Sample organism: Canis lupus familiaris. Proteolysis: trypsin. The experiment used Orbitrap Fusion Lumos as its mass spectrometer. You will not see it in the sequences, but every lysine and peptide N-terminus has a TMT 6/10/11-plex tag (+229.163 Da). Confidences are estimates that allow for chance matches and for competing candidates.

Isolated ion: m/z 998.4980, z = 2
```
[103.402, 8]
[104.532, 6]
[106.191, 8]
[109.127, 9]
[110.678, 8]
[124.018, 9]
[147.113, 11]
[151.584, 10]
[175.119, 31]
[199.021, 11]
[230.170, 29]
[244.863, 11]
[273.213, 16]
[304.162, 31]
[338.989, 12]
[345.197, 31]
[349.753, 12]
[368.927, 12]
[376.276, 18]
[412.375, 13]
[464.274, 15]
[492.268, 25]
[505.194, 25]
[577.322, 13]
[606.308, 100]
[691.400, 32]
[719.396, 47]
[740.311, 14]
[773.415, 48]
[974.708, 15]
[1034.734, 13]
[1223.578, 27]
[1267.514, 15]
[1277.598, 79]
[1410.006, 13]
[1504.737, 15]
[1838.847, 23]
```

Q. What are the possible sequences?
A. DFNLPEYDLNIEER
ID confidence: very strong

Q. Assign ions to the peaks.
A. 175.119 -> y1 | 304.162 -> y2 | 773.415 -> y6 | 1277.598 -> y10 | 1504.737 -> y12 | 345.197 -> b1 | 492.268 -> b2 | 606.308 -> b3 | 719.396 -> b4 | 1223.578 -> b8 | 464.274 -> a2 | 691.400 -> a4 | 505.194 -> internal PEYD | 230.170 -> tag ion